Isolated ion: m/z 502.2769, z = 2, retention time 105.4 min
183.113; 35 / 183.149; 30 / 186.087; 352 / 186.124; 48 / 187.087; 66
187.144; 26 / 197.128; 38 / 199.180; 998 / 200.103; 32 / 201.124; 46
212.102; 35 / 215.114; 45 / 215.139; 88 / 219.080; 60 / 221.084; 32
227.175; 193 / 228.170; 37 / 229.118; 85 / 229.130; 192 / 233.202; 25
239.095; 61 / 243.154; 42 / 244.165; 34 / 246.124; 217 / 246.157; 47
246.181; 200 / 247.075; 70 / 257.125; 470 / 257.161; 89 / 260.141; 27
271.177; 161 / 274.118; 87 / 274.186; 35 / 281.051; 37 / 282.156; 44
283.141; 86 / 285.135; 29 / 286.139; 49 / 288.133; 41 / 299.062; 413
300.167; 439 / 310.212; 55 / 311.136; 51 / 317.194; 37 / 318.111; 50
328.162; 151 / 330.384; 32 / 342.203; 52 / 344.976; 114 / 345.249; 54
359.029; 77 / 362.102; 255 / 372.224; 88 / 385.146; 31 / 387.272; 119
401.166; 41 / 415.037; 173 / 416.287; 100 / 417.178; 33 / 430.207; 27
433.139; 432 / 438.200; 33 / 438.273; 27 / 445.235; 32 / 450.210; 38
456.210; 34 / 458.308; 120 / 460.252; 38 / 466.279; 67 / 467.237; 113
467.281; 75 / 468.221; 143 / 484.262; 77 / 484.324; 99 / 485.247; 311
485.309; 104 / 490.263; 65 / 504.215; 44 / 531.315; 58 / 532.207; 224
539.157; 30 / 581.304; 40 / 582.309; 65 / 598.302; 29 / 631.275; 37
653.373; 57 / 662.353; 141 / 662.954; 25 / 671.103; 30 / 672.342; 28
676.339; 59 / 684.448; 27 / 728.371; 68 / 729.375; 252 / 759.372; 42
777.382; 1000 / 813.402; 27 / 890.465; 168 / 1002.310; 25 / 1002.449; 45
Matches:
#1 LIDMDAVVK: very strong, 99%
Chemical formula: C44H78N10O14S
Monoisotopic mass: 1002.5420 Da
Precursor error: -2.7 ppm
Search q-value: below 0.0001
Species: Chlorobaculum tepidum
Observed mass: 1002.539 Da
Ion assignments: 199.180 a2; 227.175 b2; 228.170 y2-H2O; 246.181 y2; 286.139 internal DAV; 318.111 internal MDA; 342.203 b3; 345.249 y3; 362.102 internal DMD; 416.287 y4; 417.178 internal MDAV; 433.139 internal DMDA; 531.315 y5; 662.353 y6; 759.372 y7-H2O; 777.382 y7; 890.465 y8

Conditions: Organism: Chlorobaculum tepidum TLS. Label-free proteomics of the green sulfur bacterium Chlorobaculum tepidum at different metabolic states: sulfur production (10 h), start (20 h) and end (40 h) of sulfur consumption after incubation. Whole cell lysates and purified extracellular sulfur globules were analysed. Experimental condition: material: whole cell lysate; time: 40 hours post incubation. Enzyme used for proteolysis: trypsin. Fragmentation technique: HCD.